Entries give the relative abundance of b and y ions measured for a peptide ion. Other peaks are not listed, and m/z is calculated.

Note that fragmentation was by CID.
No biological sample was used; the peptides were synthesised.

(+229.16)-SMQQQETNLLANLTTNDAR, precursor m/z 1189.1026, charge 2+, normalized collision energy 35
361.1830 3 y3
448.2427 15 b2
475.2259 6 y4
576.2736 48 y5
658.3519 1 y12++
677.3213 35 y6
704.3599 38 b4
773.3970 6 y14++
790.4053 25 y7
832.4185 41 b5
904.4483 62 y8
961.4611 67 b6
975.4854 100 y9
1062.5087 37 b7
1088.5695 78 y10
1176.5516 26 b8
1201.6536 24 y11
1289.6357 97 b9
1315.6964 35 y12
1402.7197 86 b10
1416.7441 64 y13
1473.7568 62 b11
1545.7867 32 y14
1587.7998 34 b12
1673.8453 26 y15
1700.8839 27 b13
1801.9315 24 b14
1902.9792 3 b15
1929.9624 10 y17

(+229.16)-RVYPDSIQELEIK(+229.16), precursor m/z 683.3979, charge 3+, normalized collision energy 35
243.1735 2 b2++
324.7052 2 b3++
373.2315 2 b4++
376.2757 38 y1
386.2713 2 b1
430.7450 100 b5++
474.2610 7 b6++
485.3397 5 b2
489.3598 52 y2
494.7975 1 y6++
530.8030 13 b7++
594.8323 37 b8++
618.4024 54 y3
648.4031 6 b3
652.3690 2 y9++
659.3536 56 b9++
700.8953 2 y10++
715.8957 73 b10++
731.4865 35 y4
780.4170 66 b11++
782.4270 3 y11++
836.9590 33 b12++
860.4828 32 b5
947.5148 16 b6
988.5876 8 y6
1060.5989 13 b7
1188.7037 23 y8
1317.7001 4 b9

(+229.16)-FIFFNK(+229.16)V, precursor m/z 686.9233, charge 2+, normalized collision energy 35
377.2386 50 b1
475.3441 12 y2
490.3227 42 b2
589.3871 23 y3
628.3838 78 b6++
637.3911 100 b3
736.4555 34 y4
784.4595 15 b4
883.5239 70 y5
898.5024 9 b5
996.6080 44 y6

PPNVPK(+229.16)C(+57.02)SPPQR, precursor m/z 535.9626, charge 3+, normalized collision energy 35
175.1190 4 y1
195.1128 1 b2
309.1557 6 b3
400.2303 9 y3
408.2242 16 b4
431.7710 3 b6++
497.2831 14 y4
505.2769 7 b5
511.7864 4 b7++
551.3055 3 y7++
555.3024 6 b8++
584.3151 5 y5
599.8318 100 y8++
603.8287 2 b9++
649.3660 22 y9++
706.3875 17 y10++
716.3845 13 b11++
744.3458 3 y6
754.9139 30 y11++

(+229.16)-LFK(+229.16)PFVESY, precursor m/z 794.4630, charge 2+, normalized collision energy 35
343.2543 11 b1
472.8203 4 b4++
490.3227 6 b2
546.3545 25 b5++
595.8887 38 b6++
660.4100 100 b7++
703.9260 43 b8++
741.3454 12 y6
847.5806 27 b3
1091.7018 3 b5
1098.6033 10 y7
1190.7701 4 b6
1245.6716 16 y8
1319.8127 1 b7

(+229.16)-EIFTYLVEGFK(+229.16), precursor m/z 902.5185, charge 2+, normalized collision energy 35
359.2128 40 b1
376.2757 28 y1
472.2969 38 b2
523.3442 15 y2
580.3656 100 y3
619.3653 39 b3
709.4082 74 y4
720.4130 40 b4
808.4766 66 y5
883.4763 47 b5
921.5607 48 y6
996.5604 78 b6
1084.6240 42 y7
1095.6288 64 b7
1185.6716 47 y8
1224.6714 62 b8
1281.6929 14 b9
1332.7401 60 y9
1428.7612 14 b10
1445.8242 30 y10

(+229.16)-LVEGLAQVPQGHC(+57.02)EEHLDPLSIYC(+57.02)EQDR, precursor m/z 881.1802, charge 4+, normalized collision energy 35
418.2045 1 y3
442.3227 1 b2
547.2471 1 y4
571.3653 3 b3
628.3867 8 b4
640.8006 10 y10++
672.0053 14 b16+++
698.3141 2 y11++
707.2777 7 y5
709.7000 11 b17+++
729.9169 1 b12++
741.4708 19 b5
748.0423 100 b18+++
780.3932 8 b19+++
809.9323 2 b13++
812.5079 8 b6
818.0880 13 b20+++
823.3856 2 y13++
828.3620 17 y20+++
847.0986 4 b21+++
861.3848 4 y21+++
870.3411 11 y6
927.7501 1 y23+++
938.9749 6 b15++
940.5665 20 b7
983.4251 7 y7
984.4518 3 y25+++
992.4913 1 b24+++
1007.5043 6 b16++
1032.4435 2 y16++
1035.5055 2 b25+++
1039.6349 16 b8
1064.0464 4 b17++
1070.4572 10 y8
1078.1917 2 b26+++
1100.9729 2 y17++
1116.5339 6 b27+++
1121.5598 19 b18++
1129.4836 2 y18++
1183.5413 1 y9
1242.0393 57 y20++
1280.5940 25 y10
1291.5736 5 y21++
1395.6208 6 y11

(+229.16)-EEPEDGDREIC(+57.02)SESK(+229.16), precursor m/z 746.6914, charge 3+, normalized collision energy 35
359.2128 10 b1
376.2757 3 y1
463.3078 13 y2
488.2554 23 b2
579.2673 7 b8++
585.3082 1 b3
592.3503 4 y3
619.3240 37 y8++
643.7885 6 b9++
676.8375 2 y9++
679.3824 9 y4
700.3306 4 b10++
705.3483 100 y10++
714.3508 14 b4
762.8617 10 y11++
780.3459 2 b11++
823.8619 2 b12++
829.3777 60 b5
839.4130 8 y5
875.9094 27 y13++
886.3992 1 b6
888.3832 12 b13++
931.8992 7 b14++
940.4307 13 y14++
952.4971 6 y6
1001.4261 16 b7
1081.5397 5 y7
1237.6407 1 y8

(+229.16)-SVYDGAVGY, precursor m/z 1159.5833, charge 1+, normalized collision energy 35
416.2707 8 b2
579.3340 9 b3
694.3609 100 b4
751.3824 15 b5
822.4195 63 b6
921.4879 84 b7
978.5094 30 b8

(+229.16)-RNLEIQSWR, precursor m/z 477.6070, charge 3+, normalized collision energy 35
175.1190 21 y1
193.6393 9 b1++
224.6188 2 y3++
250.6608 26 b2++
288.6481 1 y4++
307.2028 10 b3++
345.1901 5 y5++
361.1983 11 y2
371.7241 78 b4++
386.2713 4 b1
428.2661 15 b5++
448.2303 47 y3
466.2534 6 y7++
492.2954 58 b6++
500.3142 3 b2
523.2749 3 y8++
535.8114 100 b7++
576.2889 65 y4
613.3983 5 b3
628.8511 44 b8++
689.3729 62 y5
742.4409 9 b4
818.4155 11 y6
855.5250 5 b5
931.4996 8 y7
983.5836 2 b6
1045.5425 2 y8
1070.6156 6 b7

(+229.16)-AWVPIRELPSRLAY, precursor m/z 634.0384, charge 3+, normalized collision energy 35
253.1183 6 y2
301.2073 24 b1
353.6978 3 y6++
474.7611 3 y8++
476.8001 42 b6++
487.2866 82 b2
522.3035 6 y4
541.3214 24 b7++
552.8116 12 y9++
586.3550 88 b3
597.8635 100 b8++
609.3355 24 y5
646.3898 6 b9++
657.8801 18 y11++
683.4078 6 b4
689.9059 21 b10++
706.3882 73 y6
707.4142 42 y12++
767.9564 9 b11++
796.4919 15 b5
800.4539 55 y13++
819.4723 33 y7
824.4985 6 b12++
860.0170 3 b13++
948.5149 30 y8

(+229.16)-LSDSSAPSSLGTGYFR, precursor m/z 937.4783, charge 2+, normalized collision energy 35
322.1874 1 y2
343.2543 12 b1
430.2863 9 b2
485.2507 1 y3
542.2722 4 y4
542.7747 2 y10++
545.3132 90 b3
578.2933 1 y11++
632.3453 10 b4
643.3198 3 y5
700.3413 13 y6
719.3773 29 b5
790.4144 47 b6
813.4254 6 y7
887.4672 2 b7
900.4574 7 y8
974.4992 5 b8
987.4894 5 y9
1061.5312 7 b9
1084.5422 69 y10
1155.5793 19 y11
1174.6154 10 b10
1231.6367 5 b11
1242.6113 15 y12
1329.6433 100 y13
1332.6844 5 b12
1389.7059 2 b13
1444.6703 9 y14
1531.7023 25 y15
1552.7693 4 b14
1699.8376 6 b15

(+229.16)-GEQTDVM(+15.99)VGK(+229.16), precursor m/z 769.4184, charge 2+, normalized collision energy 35
287.1917 3 b1
376.2757 7 y1
416.2343 14 b2
433.2972 27 y2
532.3656 16 y3
544.2928 10 b3
561.8049 1 y8++
626.3262 1 y9++
645.3405 7 b4
679.4010 8 y4
760.3675 100 b5
778.4694 17 y5
859.4359 25 b6
893.4964 6 y6
994.5441 8 y7
1006.4713 8 b7
1105.5397 12 b8
1122.6027 8 y8
1162.5612 5 b9
1251.6453 2 y9